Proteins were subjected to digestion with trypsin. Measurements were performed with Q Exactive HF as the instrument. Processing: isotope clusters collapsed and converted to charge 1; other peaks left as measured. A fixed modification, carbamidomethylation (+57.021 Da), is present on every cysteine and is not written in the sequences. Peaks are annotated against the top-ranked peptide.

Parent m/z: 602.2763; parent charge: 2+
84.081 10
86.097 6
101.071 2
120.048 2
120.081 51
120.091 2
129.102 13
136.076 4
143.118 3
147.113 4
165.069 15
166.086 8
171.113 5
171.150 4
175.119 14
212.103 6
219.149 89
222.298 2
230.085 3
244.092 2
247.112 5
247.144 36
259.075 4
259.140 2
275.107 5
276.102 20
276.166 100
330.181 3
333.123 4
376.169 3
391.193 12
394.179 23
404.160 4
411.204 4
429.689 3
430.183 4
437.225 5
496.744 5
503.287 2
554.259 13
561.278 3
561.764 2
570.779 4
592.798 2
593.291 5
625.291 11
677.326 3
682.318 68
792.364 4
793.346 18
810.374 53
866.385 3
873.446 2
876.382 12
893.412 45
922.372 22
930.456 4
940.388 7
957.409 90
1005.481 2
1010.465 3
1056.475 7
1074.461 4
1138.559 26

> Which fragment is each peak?
y1 +R at 175.12, y2 +T at 276.17, y3 +D at 391.19, y4 +Y at 554.26, y5 +A at 625.29, y6 +G at 682.32, y7 +Q at 810.37, y8 +M[+15.9949] at 957.41, y9 +V at 1056.48, b2 +FV at 247.14, b3 +M[+15.9949] at 394.18, y2-NH3 at 259.14, y7-H2O at 792.36, y7-NH3 at 793.35, y8-CH4SO at 893.41, y8-NH3 at 940.39, b3-CH4SO at 330.18, b3-H2O at 376.17, a2 at 219.15, int(VM[+15.9949]) at 247.11, int(M[+15.9949]Q) at 276.10, int(M[+15.9949]QG) at 333.12, int(M[+15.9949]QGA) at 404.16, immonium Q at 101.07, immonium F at 120.08, immonium Y at 136.08

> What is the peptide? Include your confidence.
FVM[+15.9949]QGAYDTR (99%)

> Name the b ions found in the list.
b2 and b3.